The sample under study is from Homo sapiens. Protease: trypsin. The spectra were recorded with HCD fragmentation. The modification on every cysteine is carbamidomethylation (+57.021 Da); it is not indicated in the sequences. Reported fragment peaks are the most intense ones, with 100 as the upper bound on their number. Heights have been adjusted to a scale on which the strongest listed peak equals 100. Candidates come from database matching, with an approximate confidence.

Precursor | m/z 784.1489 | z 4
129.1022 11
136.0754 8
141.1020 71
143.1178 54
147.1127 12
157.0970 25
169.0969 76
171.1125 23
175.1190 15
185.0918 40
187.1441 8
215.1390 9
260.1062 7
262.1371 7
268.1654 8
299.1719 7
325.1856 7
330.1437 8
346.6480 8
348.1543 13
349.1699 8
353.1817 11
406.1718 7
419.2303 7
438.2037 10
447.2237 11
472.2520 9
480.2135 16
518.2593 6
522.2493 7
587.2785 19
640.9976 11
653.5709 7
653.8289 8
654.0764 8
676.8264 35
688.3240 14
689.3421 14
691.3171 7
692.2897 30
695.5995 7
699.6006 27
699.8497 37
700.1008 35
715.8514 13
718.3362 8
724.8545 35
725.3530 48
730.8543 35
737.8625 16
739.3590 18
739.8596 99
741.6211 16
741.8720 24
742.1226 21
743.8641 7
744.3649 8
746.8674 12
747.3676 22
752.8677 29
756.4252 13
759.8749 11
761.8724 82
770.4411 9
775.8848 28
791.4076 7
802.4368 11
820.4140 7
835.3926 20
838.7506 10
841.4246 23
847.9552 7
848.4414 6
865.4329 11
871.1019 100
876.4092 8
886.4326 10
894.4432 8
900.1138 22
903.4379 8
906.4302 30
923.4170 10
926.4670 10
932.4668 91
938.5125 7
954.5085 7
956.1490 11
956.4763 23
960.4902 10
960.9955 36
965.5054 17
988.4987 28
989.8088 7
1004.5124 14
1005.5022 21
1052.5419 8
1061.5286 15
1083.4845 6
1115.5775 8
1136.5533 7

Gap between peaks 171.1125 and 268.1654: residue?
With a residue mass of 97.0528, proline (P) matches the gap of 97.0529.

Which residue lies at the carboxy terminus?
K = lysine.

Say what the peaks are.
{"y1 +K": 147.1127, "y2 +D": 262.1371, "y3 +S": 349.1699, "y4 +M": 480.2135, "y6 +PD": 692.2897, "y6++": 346.6480, "y8 +LA": 876.4092, "y16++": 791.4076, "y17++ +L": 847.9552, "y19++ +PE": 960.9955, "y19+++": 640.9976, "y20++ +S": 1004.5124, "y21++ +N": 1061.5286, "y25+++": 838.7506, "y26+++ +P": 871.1019, "y27+++ +S": 900.1138, "y28+++ +P": 932.4668, "y29+++ +A": 956.1490, "y30+++ +P": 988.4987, "y30++++": 741.6211, "b2 +AV": 171.1125, "b3 +P": 268.1654, "y1-H2O": 129.1022, "y21-H2O++": 1052.5419, "a2": 143.1178, "AAGV internal": 299.1719, "PAPS internal": 353.1817, "y30++++ isotope": 741.8720, "y30++++ 2nd isotope": 742.1226, "y29+++ isotope": 956.4763}

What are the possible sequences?
AVPAPSPGPTHNSPELGRPPAAGVLAPDMSDK (confidence 0.99)